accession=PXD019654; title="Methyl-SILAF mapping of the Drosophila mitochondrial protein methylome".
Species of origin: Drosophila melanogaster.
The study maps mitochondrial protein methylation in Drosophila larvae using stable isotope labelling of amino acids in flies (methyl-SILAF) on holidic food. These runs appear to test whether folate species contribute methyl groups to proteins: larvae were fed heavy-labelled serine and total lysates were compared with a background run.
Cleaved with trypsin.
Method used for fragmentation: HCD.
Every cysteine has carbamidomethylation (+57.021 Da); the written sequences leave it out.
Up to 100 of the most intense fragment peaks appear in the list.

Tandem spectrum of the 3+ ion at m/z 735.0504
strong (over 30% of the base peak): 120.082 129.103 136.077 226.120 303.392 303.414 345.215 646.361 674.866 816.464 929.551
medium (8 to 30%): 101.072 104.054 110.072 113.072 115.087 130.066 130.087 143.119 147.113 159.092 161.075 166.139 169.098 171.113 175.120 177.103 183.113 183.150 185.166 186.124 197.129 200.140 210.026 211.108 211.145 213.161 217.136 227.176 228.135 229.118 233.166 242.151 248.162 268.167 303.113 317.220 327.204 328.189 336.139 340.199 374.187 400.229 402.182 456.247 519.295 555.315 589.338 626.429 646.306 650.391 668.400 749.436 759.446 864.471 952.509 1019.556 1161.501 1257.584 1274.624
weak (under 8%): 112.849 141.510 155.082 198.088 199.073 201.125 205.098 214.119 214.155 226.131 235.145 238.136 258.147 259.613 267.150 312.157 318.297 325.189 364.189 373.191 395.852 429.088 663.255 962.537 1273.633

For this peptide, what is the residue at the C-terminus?
K (lysine).

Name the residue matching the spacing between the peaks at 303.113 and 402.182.
Observed difference: 99.069. Matching residue: valine (V). Residue mass: 99.068.

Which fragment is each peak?
y1 at 147.113, y2 at 248.162, y3 at 345.215, y5 at 589.338, y6 at 646.361, y7 at 759.446, y8 at 816.464, y9 at 929.551, b3 at 303.113, b4 at 402.182, b6 at 646.306, b11 at 1161.501, y1-H2O at 129.103, y1-NH3 at 130.087, y3-H2O at 327.204, y3-NH3 at 328.189, a2 at 161.075, a4 at 374.187, int(GLG) at 228.135, int(LGP) at 268.167, int(GLGP) at 325.189, int(MLQ) at 373.191, immonium Q at 101.072, immonium M at 104.054, immonium F at 120.082

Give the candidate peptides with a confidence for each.
- GMNVMLQSENGILGLGPFPTK (confidence 99%)

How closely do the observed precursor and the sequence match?
The theoretical value, m/z 735.0465, yields a relative error of +5.3 ppm.